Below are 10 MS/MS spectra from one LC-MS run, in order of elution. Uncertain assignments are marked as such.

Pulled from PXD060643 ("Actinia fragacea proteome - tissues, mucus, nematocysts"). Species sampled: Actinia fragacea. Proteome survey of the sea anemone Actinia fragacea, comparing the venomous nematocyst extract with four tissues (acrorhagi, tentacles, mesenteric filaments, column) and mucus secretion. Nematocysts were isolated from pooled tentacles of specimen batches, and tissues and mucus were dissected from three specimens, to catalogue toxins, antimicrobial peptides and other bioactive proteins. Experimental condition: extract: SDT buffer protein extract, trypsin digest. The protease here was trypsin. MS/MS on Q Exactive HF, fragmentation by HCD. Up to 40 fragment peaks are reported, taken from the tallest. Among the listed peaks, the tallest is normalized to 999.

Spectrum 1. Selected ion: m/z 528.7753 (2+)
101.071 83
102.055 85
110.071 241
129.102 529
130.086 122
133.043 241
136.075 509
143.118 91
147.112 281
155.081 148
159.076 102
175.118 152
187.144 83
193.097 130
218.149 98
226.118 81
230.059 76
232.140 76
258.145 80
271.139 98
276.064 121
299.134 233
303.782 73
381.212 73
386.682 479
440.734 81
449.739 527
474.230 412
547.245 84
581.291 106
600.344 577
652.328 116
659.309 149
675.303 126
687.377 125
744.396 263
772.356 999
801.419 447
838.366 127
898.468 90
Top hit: TGPGGSP[Oxidation]GVVGR
Estimated confidence: 70%
Next best: none
Marked peaks: 159.076 -> b2, 175.118 -> y1, 232.140 -> y2, 299.134 -> PGGS internal, 440.734 -> y10-H2O++, 449.739 -> y10++, 600.344 -> y6, 687.377 -> y7, 744.396 -> y8, 801.419 -> y9, 898.468 -> y10

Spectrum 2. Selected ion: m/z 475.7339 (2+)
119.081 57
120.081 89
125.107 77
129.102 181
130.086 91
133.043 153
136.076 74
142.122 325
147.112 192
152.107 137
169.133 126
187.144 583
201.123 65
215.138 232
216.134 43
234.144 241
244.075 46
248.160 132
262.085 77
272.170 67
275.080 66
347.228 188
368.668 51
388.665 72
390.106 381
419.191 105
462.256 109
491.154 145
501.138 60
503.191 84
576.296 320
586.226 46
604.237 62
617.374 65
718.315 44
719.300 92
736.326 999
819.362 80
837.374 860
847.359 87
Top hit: LTC[Carbamidomethyl]NDLSK
Estimated confidence: 99%
Next best: none
Calculated monoisotopic mass: 949.4539 Da
Error: -0.7 ppm
Termini: one end was not made by the enzyme
Marked peaks: 129.102 -> y1-H2O, 130.086 -> y1-NH3, 133.043 -> imm C(cam), 147.112 -> y1, 187.144 -> a2, 201.123 -> LS internal, 215.138 -> b2, 216.134 -> y2-H2O, 234.144 -> y2, 244.075 -> TC[Carbamidomethyl]-H2O internal, 262.085 -> TC[Carbamidomethyl] internal, 275.080 -> C[Carbamidomethyl]N internal, 347.228 -> y3, 368.668 -> y6++, 390.106 -> C[Carbamidomethyl]ND internal, 419.191 -> y7++, 462.256 -> y4, 491.154 -> TC[Carbamidomethyl]ND internal, 503.191 -> C[Carbamidomethyl]NDL internal, 576.296 -> y5, 586.226 -> b5-H2O, 604.237 -> b5, 718.315 -> y6-H2O, 719.300 -> y6-NH3, 736.326 -> y6, 819.362 -> y7-H2O, 837.374 -> y7

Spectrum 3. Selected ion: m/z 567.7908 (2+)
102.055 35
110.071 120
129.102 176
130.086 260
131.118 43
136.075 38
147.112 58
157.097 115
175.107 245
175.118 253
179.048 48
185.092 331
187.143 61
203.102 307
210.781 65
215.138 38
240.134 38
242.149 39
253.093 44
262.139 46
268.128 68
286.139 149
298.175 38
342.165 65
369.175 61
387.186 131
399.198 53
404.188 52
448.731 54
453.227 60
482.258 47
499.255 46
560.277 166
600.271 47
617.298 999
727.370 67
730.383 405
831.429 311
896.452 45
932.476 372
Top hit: TTTTLGGVNDR
Estimated confidence: 99%
Next best: none
Calculated monoisotopic mass: 1133.5677 Da
Error: -0.5 ppm
Termini: one end was not made by the enzyme
Marked peaks: 129.102 -> GV-CO internal, 157.097 -> GV internal, 175.107 -> a2, 175.118 -> y1, 185.092 -> b2-H2O, 187.143 -> TL-CO internal, 203.102 -> b2, 215.138 -> TL internal, 286.139 -> b3-H2O, 387.186 -> b4-H2O, 404.188 -> y3, 560.277 -> y5, 600.271 -> y6-NH3, 617.298 -> y6, 730.383 -> y7, 831.429 -> y8, 932.476 -> y9

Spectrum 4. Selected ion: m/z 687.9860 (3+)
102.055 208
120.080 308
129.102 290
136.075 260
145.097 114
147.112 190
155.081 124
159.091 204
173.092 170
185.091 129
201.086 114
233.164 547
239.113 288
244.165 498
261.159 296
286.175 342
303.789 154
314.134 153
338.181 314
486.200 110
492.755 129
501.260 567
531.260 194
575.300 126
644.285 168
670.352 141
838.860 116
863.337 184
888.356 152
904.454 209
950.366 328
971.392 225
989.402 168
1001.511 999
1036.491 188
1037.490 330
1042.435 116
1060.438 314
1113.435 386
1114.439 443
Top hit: KEGEEAEDTAPSELTTEPK picked at isotope +1
Estimated confidence: 90%
Next best: none
Calculated monoisotopic mass: 2059.9433 Da
Marked peaks: 102.055 -> imm E, 129.102 -> y1-H2O, 145.097 -> TA-CO internal, 147.112 -> y1, 155.081 -> TA-H2O internal, 173.092 -> TA internal, 185.091 -> PS internal, 201.086 -> EA internal, 244.165 -> y2, 314.134 -> b6-NH3++, 486.200 -> b9-H2O++, 501.260 -> y9++, 575.300 -> y5, 644.285 -> b6, 888.356 -> b8, 904.454 -> y8, 971.392 -> b9-H2O, 989.402 -> b9, 1001.511 -> y9, 1042.435 -> b10-H2O, 1060.438 -> b10

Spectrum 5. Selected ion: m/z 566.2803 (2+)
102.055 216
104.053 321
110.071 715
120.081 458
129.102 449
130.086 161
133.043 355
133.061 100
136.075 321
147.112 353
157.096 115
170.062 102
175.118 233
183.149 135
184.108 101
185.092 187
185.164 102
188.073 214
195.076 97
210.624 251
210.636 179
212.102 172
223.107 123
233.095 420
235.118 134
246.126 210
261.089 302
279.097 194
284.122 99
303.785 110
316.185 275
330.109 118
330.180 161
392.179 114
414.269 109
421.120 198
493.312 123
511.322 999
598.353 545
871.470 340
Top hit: MEC[Carbamidomethyl]LSPPGIK
Estimated confidence: 99%
Next best: none
Calculated monoisotopic mass: 1130.5464 Da
Error: -0.3 ppm
Marked peaks: 102.055 -> imm E, 104.053 -> imm M, 129.102 -> y1-H2O, 130.086 -> y1-NH3, 133.043 -> imm C(cam), 147.112 -> y1, 233.095 -> a2, 261.089 -> b2, 414.269 -> y4, 421.120 -> b3, 511.322 -> y5, 598.353 -> y6, 871.470 -> y8

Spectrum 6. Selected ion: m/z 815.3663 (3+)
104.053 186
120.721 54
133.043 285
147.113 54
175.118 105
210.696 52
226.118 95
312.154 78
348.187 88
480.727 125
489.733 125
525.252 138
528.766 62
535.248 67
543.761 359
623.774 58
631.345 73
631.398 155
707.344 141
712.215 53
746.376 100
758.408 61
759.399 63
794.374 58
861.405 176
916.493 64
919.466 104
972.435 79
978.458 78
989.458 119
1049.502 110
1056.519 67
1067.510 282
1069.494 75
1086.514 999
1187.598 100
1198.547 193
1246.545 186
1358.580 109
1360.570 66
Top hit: N[Deamidated]GVQHGLSTTAMC[Carbamidomethyl]PQDDQNTIR
Estimated confidence: 85%
Next best: none
Calculated monoisotopic mass: 2443.0856 Da
Error: -3.5 ppm
Marked peaks: 104.053 -> imm M, 133.043 -> imm C(cam), 175.118 -> y1, 226.118 -> PQ internal, 489.733 -> b10-H2O++, 525.252 -> b11-H2O++, 535.248 -> y9-NH3++, 543.761 -> y9++, 623.774 -> y10++, 631.345 -> y5, 707.344 -> b7, 746.376 -> y6, 794.374 -> b8, 861.405 -> y7, 972.435 -> y8-NH3, 978.458 -> b10-H2O, 989.458 -> y8, 1049.502 -> b11-H2O, 1067.510 -> b11, 1069.494 -> y9-NH3, 1086.514 -> y9, 1198.547 -> b12, 1246.545 -> y10, 1358.580 -> b13, 1360.570 -> y11-NH3

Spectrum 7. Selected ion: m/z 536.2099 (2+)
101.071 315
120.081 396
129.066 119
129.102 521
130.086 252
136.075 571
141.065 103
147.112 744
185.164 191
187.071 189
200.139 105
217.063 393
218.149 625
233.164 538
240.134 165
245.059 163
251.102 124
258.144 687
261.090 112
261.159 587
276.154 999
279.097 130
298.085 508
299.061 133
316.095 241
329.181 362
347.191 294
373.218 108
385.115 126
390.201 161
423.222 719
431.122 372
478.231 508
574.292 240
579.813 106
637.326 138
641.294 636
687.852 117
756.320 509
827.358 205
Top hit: C[Pyro-carbamidomethyl]TADYMEAK
Estimated confidence: 75%
Next best: none
Marked peaks: 129.102 -> y1-H2O, 130.086 -> y1-NH3, 136.075 -> imm Y, 147.112 -> y1, 187.071 -> AD internal, 200.139 -> y2-H2O, 217.063 -> a2, 218.149 -> y2, 245.059 -> b2, 251.102 -> DY-CO internal, 261.090 -> ME internal, 279.097 -> DY internal, 298.085 -> b3-H2O, 316.095 -> b3, 329.181 -> y3-H2O, 347.191 -> y3, 431.122 -> b4, 478.231 -> y4, 641.294 -> y5, 756.320 -> y6, 827.358 -> y7

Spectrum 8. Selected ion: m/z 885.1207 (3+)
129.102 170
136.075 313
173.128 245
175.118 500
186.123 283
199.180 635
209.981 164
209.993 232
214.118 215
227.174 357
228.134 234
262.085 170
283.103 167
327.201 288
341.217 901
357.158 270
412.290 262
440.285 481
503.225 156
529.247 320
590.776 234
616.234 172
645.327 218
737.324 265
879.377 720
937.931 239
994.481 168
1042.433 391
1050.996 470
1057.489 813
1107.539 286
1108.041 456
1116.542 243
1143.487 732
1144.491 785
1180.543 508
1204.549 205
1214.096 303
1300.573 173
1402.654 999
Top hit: IINVININDNKPTFPGEEGGQIDR
Estimated confidence: 90%
Next best: none
Calculated monoisotopic mass: 2652.3507 Da
Error: -3.9 ppm
Termini: one end was not made by the enzyme
Marked peaks: 175.118 -> y1, 186.123 -> NV-CO internal, 199.180 -> a2, 214.118 -> NV internal, 227.174 -> b2, 228.134 -> IN internal, 327.201 -> INV internal, 341.217 -> b3, 412.290 -> a4, 440.285 -> b4, 529.247 -> y10++, 645.327 -> y6, 1050.996 -> y19++, 1057.489 -> y10, 1107.539 -> y20++, 1108.041 -> y20++ 13C, 1204.549 -> y11, 1214.096 -> y22++, 1402.654 -> y13

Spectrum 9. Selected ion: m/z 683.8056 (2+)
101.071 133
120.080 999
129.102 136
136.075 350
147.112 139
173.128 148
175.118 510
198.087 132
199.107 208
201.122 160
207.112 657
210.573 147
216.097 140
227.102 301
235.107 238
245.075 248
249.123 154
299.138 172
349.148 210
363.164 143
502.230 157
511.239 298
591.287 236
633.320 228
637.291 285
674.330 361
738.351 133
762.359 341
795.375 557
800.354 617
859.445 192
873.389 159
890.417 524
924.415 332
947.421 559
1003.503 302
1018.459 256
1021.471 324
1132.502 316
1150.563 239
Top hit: SFNAFYFEADR
Estimated confidence: 99%
Next best: none
Calculated monoisotopic mass: 1365.5990 Da
Error: -1.7 ppm
Termini: one end was not made by the enzyme
Marked peaks: 120.080 -> imm F, 136.075 -> imm Y, 175.118 -> y1, 207.112 -> a2, 235.107 -> b2, 349.148 -> b3, 637.291 -> y5, 800.354 -> y6, 947.421 -> y7, 1018.459 -> y8, 1132.502 -> y9

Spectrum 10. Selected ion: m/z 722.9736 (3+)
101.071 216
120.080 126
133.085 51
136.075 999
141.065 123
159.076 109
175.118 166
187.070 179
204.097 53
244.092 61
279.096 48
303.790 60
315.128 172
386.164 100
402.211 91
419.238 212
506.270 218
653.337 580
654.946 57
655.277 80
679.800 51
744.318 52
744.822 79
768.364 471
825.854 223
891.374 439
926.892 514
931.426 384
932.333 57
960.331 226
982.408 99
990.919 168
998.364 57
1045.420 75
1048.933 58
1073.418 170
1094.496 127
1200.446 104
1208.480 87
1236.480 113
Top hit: ADQAMYEELYYDFSPFR, carrying a sodium ion in place of a proton (+21.982 Da) at an undetermined site
Estimated confidence: 90%
Next best: none
Marked peaks: 101.071 -> imm Q, 120.080 -> imm F, 136.075 -> imm Y, 159.076 -> a2, 175.118 -> y1, 187.070 -> b2, 244.092 -> DQ internal, 279.096 -> YD internal, 315.128 -> b3, 386.164 -> b4, 402.211 -> y3-NH3, 419.238 -> y3, 506.270 -> y4, 653.337 -> y5, 679.800 -> y10++, 744.318 -> y11++, 744.822 -> y11++ 13C, 768.364 -> y6, 825.854 -> y12++, 891.374 -> y13++, 926.892 -> y14++, 931.426 -> y7, 932.333 -> a8, 960.331 -> b8, 982.408 -> y15-NH3++, 990.919 -> y15++, 1045.420 -> a9, 1073.418 -> b9, 1094.496 -> y8, 1208.480 -> a10, 1236.480 -> b10